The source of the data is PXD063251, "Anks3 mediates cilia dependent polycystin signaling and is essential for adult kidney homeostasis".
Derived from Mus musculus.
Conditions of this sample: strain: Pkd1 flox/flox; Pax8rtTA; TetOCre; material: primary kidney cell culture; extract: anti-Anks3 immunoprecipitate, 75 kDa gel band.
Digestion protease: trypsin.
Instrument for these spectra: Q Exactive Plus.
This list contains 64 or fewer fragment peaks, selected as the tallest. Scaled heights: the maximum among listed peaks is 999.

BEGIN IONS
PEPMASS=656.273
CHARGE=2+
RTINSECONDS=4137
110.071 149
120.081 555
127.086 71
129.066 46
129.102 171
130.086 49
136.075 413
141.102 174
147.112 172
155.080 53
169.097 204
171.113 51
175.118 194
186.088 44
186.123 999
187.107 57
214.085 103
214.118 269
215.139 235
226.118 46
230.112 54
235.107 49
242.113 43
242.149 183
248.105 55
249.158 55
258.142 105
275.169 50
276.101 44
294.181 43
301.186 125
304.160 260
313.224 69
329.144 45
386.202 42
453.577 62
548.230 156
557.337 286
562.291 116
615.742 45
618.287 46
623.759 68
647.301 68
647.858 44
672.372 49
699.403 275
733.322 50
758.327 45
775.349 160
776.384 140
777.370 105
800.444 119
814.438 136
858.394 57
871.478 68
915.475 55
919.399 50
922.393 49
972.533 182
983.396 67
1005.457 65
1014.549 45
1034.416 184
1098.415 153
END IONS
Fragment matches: 147.11 y1 +K, 275.17 y2 +Q, 983.40 y7, 1098.42 y8 +D, 214.12 b2 +NV, 329.14 b3 +D, 129.10 y1-H2O, 130.09 y1-NH3, 258.14 y2-NH3, 386.20 y3-H2O, 618.29 y5-CH4SO, 1034.42 y8-CH4SO, 186.12 a2
Putative peptide: NVDWDM(ox)MEQK, 50% / NVDWDMM(ox)EQK, 40%
Positional isomers that this scan does not fully resolve.
Protein: Protein kinase C iota type (Prkci, Q62074) | Position in protein: 523-532 | Species: Mus musculus
Probably co-isolated: LGAVTATPGPTSLK, charge 2, m/z 656.88; its peaks: 171.11 b2, 242.15 b3, 699.40 y7, 800.44 y8, 871.48 y9, 972.53 y10